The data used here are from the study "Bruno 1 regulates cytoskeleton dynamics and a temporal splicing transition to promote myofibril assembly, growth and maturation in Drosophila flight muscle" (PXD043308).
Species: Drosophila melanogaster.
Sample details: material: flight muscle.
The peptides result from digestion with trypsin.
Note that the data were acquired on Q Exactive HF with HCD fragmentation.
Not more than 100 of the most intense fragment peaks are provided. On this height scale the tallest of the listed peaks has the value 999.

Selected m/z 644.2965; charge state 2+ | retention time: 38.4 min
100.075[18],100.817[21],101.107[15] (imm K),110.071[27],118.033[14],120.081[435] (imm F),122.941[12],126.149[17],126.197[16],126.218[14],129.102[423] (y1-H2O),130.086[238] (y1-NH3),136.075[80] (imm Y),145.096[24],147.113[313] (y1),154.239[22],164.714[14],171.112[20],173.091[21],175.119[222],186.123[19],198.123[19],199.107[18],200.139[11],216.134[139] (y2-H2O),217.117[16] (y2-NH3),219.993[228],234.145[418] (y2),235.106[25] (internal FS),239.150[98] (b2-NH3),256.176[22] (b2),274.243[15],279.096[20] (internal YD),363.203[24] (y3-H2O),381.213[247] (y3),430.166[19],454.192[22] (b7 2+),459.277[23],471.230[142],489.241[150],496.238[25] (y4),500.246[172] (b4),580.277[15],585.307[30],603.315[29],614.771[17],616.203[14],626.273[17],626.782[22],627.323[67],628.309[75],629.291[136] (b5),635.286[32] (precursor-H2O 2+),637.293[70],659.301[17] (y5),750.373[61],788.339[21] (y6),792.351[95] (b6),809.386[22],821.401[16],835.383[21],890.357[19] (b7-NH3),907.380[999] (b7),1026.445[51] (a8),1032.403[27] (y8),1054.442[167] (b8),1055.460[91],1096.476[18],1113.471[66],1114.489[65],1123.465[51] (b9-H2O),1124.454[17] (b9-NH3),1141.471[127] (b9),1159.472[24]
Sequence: VREDEYDFSK
Chance of being right: 99%
Alternative assignments: none close
Molecular formula: C56H82N14O21
Explained intensity: 71%
Cleavages seen: 7 of 9
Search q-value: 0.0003
From protein: Succinate dehydrogenase [ubiquinone] flavoprotein subunit, mitochondrial (SdhA, Q94523)
Neutral mass: 1286.578 Da